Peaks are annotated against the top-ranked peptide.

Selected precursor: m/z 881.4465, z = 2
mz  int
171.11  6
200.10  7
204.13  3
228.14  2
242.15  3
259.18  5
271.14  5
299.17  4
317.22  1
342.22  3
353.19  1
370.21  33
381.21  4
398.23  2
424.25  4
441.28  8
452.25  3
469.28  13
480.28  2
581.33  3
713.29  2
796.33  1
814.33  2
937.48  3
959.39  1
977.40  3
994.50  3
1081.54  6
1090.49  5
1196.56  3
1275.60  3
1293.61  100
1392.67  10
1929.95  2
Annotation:
204.13 → y2
317.22 → y3
480.28 → y4
581.33 → y5
937.48 → y8
994.50 → y9
1081.54 → y10
1196.56 → y11
1293.61 → y12
1392.67 → y13
171.11 → b2
242.15 → b3
370.21 → b4
469.28 → b5
1275.60 → y12-H2O
353.19 → b4-NH3
452.25 → b5-NH3
441.28 → a5
200.10 → internal AQ
228.14 → internal QV
271.14 → internal AAQ
299.17 → internal AQV
Peptide: VAAQVPDSGPC(+57.02)VTYIGK, 99%
PTMs: carbamidomethylation on C11; Precursor mass error: +1.0 ppm; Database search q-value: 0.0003; Measured neutral mass: 1760.878 Da; Order not shown by the fragments: V1-A2, P10-V12, G16-K17

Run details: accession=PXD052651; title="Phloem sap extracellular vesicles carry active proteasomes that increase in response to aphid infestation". Taxon: Cucumis melo var. momordica. Conditions of this sample: material: phloem sap extracellular vesicles. The proteins underwent trypsin digestion. Spectra were acquired on TripleTOF 5600.